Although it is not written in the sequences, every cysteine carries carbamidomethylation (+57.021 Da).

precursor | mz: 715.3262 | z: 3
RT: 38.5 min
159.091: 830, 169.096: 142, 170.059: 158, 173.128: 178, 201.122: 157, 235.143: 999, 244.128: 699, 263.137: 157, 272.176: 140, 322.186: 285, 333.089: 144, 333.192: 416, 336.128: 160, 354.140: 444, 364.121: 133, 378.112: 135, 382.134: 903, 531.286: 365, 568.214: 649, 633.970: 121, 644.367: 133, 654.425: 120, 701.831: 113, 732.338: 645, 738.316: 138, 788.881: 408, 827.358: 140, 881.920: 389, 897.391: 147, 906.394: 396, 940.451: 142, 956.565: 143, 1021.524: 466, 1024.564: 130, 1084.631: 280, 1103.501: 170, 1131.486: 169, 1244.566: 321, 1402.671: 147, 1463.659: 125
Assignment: (fo)-ESHWIGLTDSERENEWK (very weak, 30%) / ES(fo)HWIGLTDSERENEWK (very weak, 5%)
Positional isomers that this scan does not fully resolve.
Observed mass: 2142.957 Da
Ions assigned, taking the likeliest candidate: 333.192 y_2, 1463.659 y_12, 732.338 y_12²⁺, 788.881 y_13²⁺, 881.920 y_14²⁺, 633.970 y_15³⁺, 382.134 b_3, 568.214 b_4, 738.316 b_6, 906.394 b_15²⁺, 364.121 b_3-H2O, 897.391 b_15-H2O²⁺, 354.140 a_3, 159.091 imm(W)

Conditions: Sample: Homo sapiens. Conditions of this sample: material: urine; time: within 72 hours of birth; extract: MStern Blotting tryptic digest. The protein sample was treated with trypsin for digestion. Measured on Q Exactive (HCD).